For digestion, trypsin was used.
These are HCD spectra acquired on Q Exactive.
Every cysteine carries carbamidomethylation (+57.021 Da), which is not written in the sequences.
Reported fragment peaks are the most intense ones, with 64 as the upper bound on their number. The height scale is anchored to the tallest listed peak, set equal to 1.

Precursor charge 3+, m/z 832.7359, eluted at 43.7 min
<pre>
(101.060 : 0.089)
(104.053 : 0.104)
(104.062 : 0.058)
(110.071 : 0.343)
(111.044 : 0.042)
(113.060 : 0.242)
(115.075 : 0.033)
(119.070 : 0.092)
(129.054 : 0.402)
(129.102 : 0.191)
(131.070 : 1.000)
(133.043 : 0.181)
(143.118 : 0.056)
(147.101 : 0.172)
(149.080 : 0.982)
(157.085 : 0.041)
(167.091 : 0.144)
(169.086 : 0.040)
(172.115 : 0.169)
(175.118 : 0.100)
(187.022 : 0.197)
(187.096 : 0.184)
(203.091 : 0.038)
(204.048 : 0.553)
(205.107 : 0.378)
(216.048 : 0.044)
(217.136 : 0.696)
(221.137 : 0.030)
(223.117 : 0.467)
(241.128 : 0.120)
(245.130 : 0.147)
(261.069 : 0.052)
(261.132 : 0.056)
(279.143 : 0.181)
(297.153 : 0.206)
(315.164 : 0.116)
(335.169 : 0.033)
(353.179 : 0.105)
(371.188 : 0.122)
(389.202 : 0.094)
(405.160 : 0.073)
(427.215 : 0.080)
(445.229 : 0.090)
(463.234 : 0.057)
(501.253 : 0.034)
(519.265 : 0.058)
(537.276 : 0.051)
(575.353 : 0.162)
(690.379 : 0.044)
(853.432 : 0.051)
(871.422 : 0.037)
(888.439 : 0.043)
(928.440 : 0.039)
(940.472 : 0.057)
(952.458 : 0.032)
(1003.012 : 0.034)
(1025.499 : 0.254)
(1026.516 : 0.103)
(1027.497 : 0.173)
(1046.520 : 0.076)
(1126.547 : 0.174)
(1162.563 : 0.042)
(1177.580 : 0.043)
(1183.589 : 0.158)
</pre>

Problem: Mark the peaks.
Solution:
217.136 a2
110.071 imm. H
133.043 imm. C(cam)
1126.547 y20^2
1027.497 y9
575.353 y5
1183.589 y11
245.130 b2
104.053 imm. M
175.118 y1
1046.520 y19^2
405.160 b3
940.472 y8
853.432 y7
690.379 y6
888.439 y16^2
1003.012 y18^2

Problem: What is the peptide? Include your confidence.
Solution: MICSTQLDRAHGVSSYDTVISR
Certainty: confident
Runners-up: none

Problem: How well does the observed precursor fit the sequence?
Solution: The theoretical value, m/z 832.7372, yields a relative error of -1.5 ppm.

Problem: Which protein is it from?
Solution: Low-density lipoprotein receptor (LDLR, P01130), residues 450 to 471.